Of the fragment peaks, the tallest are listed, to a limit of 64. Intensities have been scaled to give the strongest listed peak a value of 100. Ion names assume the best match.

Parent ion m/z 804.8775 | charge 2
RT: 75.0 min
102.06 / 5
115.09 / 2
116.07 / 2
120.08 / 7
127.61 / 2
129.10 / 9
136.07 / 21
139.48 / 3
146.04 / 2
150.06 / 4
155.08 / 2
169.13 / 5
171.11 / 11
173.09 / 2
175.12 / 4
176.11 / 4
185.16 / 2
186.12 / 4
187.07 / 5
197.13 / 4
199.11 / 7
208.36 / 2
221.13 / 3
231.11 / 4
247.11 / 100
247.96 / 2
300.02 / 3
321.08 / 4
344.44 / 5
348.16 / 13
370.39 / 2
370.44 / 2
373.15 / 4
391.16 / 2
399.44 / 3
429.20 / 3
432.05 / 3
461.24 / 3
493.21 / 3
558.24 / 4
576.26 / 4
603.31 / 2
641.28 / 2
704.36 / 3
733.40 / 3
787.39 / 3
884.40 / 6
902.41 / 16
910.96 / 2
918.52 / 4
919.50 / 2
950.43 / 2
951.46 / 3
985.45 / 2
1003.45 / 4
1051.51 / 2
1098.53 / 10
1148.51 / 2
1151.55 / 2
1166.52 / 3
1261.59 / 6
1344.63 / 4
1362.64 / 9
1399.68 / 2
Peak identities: 150.06 = y1+ +M, 247.11 = y2+ +P, 348.16 = y3+ +T, 1051.51 = y9+, 171.11 = b2+ +LG, 429.20 = b4+ +EE, 558.24 = b5+ +E, 787.39 = b7+ +TK, 902.41 = b8+ +D, 1098.53 = b10+ +PV, 1261.59 = b11+ +Y, 1362.64 = b12+ +T, 493.21 = y4-H2O+, 641.28 = b6-H2O+, 884.40 = b8-H2O+, 1344.63 = b12-H2O+, 169.13 = PV-CO internal, 187.07 = GE internal, 197.13 = PV internal, 199.11 = TP internal, 461.24 = PVYT internal, 102.06 = imm. E, 136.07 = imm. Y
Leading candidate: LGEEETKDPVYTPM (near certain, 99%)
Mods: none
Theoretical neutral mass: 1607.7389 Da
Mass error: +1.0 ppm
Share of listed intensity explained: 67%
Cleavages seen: 9 of 13
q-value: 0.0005
Protein match: DNA polymerase (2, P03680)
Position in protein: 416-429
Observed mass: 1607.740 Da
Specificity: one end was not made by the enzyme

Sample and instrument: Experimental condition: material: cell-free expression reaction (PURE system); time: 16 h at 37 °C; extract: tryptic digest. The digestion used trypsin. The measurements were made on Q Exactive.